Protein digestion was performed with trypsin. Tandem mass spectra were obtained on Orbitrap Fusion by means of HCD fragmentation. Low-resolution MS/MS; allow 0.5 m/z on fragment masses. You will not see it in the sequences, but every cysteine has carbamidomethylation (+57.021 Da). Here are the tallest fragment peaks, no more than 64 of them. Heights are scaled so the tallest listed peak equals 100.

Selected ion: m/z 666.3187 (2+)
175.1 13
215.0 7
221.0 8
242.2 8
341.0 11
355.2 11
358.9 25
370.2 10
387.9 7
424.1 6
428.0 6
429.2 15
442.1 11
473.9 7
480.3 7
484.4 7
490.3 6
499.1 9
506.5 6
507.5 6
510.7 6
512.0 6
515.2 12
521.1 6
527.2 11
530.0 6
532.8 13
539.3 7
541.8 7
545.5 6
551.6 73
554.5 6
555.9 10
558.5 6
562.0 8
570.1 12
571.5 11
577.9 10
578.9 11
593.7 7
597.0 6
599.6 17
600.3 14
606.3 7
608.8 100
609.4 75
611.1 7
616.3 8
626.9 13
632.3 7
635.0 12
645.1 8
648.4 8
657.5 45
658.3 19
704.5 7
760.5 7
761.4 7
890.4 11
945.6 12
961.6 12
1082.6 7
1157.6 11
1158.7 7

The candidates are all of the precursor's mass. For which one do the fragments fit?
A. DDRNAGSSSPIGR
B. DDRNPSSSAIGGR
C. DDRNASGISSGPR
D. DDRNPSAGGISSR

The answer is A, DDRNAGSSSPIGR. Looking at matched b and y ions, we get 11 for A, 6 for B, 9 for C and 6 for D.

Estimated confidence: near certain
Interpreted peaks:
175.1  y1
442.1  y4
616.3  y6
760.5  y8
945.6  y10
551.6  y11(2+)
608.8  y12(2+)
890.4  b9
1157.6  b12
370.2  b3-17
484.4  b4-17
554.5  b5-18
1082.6  b11-18
657.5  p-18(2+)
1158.7  b12 13C